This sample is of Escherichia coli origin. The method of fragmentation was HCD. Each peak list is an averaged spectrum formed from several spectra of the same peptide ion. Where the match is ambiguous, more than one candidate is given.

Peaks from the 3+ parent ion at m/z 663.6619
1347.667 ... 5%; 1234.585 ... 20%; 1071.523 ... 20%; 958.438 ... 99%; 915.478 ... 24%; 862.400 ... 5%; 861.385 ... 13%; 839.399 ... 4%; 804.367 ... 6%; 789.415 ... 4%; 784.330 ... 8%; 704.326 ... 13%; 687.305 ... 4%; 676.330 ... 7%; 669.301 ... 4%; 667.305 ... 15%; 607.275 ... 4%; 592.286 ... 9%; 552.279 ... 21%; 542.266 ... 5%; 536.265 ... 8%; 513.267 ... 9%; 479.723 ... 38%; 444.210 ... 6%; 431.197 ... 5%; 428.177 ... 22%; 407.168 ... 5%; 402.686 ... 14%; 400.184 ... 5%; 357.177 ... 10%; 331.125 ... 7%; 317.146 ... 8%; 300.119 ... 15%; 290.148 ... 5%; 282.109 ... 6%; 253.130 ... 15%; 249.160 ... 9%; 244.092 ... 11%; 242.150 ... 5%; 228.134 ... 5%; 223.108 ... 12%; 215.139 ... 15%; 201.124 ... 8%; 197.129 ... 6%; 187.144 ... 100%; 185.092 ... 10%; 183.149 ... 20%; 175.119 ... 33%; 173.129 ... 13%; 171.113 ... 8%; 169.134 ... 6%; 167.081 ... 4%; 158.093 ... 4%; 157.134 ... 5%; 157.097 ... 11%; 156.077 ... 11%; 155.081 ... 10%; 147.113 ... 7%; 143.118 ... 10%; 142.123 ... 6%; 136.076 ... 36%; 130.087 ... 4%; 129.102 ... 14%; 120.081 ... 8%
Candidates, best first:
1. TIPSDQLYLPGHDYVDR (confidence 99%)
Modified residues: none; Intensity explained: 72%; Backbone bonds with an ion: 12 of 16; Protein: Fructose-bisphosphate aldolase class 1 (fbaB, P0A991); Residues: 22-38; Species: Escherichia coli; Order not shown by the fragments: T1-I2, S4-Q6, Y14-V15
What each peak is: imm(Y) = 136.076 | internal PG = 155.081 | internal PS-CO = 157.097 | y1-NH3 = 158.093 | internal PS-H2O = 167.081 | y1 = 175.119 | internal PS = 185.092 | a2 = 187.144 | b2-H2O = 197.129 | b2 = 215.139 | internal QL = 242.150 | internal DQ = 244.092 | internal PSD-H2O = 282.109 | y2 = 290.148 | internal PSD = 300.119 | internal SDQ = 331.125 | internal DQL = 357.177 | y6²⁺ = 402.686 | internal PGHD = 407.168 | internal PSDQ = 428.177 | y7²⁺ = 431.197 | internal SDQL = 444.210 | y8²⁺ = 479.723 | y9²⁺ = 536.265 | y4 = 552.279 | y15³⁺ = 592.286 | y5 = 667.305 | internal PGHDYV = 669.301 | internal PSDQLY = 704.326 | y6 = 804.367 | y14²⁺ = 839.399 | y7 = 861.385 | y7 iso1 = 862.400 | y8 = 958.438 | y9 = 1071.523 | y10 = 1234.585 | y11 = 1347.667